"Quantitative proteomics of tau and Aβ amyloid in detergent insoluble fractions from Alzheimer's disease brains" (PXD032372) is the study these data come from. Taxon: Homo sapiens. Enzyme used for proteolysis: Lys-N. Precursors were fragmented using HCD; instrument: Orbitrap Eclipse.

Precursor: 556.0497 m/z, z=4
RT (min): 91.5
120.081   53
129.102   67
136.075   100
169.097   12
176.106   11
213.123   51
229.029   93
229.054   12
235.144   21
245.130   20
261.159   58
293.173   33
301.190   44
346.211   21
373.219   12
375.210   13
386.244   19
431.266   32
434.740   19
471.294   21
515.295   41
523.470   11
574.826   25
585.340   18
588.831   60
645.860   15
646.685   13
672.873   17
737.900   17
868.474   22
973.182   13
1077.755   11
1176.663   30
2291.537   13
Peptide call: KGAFRIEINFPAEYPFKPP (confidence 0.90)
Mass error: -1.6 ppm | Bond coverage: 5 of 18 | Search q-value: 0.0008 | Measured neutral mass: 2220.170 Da | Order taken from the database: K1-N9, P11-A12, E13-Y14, P15-K17
Interpreted peaks: b3-18^2+ = 120.081, Imm-Y = 136.075, b2-17 = 169.097, y2 = 213.123, int FP = 245.130, y5^2+ = 293.173, b9^2+ = 515.295, y5 = 585.340, b10^2+ = 588.831, b12^2+ = 672.873, b10 = 1176.663